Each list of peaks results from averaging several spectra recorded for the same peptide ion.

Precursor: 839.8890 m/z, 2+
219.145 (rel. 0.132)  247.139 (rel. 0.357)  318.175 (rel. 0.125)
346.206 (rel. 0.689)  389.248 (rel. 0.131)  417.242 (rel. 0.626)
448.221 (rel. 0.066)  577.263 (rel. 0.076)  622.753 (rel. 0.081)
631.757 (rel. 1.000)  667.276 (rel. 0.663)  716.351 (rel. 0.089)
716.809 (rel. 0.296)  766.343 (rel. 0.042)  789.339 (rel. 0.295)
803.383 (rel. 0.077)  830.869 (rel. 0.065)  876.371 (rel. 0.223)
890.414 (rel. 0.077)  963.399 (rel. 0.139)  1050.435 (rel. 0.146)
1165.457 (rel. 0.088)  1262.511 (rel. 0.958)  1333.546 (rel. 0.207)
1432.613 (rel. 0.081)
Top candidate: FVVAPDSSSPDESWR, very strong, 99%
Modified residues: none | Calculated mass: 1677.7635 Da | Matched intensity: 98% | Order taken from the database: P10-D11, S13-R15
Identified fragments:
mz,ion
631.76,y11++
1262.51,y11
346.21,b3
667.28,y12++
417.24,b4
247.14,b2
716.81,y13++
789.34,y6
876.37,y7
1333.55,y12
1050.44,y9
963.40,y8
219.15,a2
389.25,a4
716.35,b7
1165.46,y10
622.75,y11-H2O++
1432.61,y13
803.38,b8
890.41,b9
577.26,y4
448.22,y3
830.87,precursor-H2O++
766.34,y14++

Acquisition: Species of origin: Zea mays. Precursors were fragmented using CID.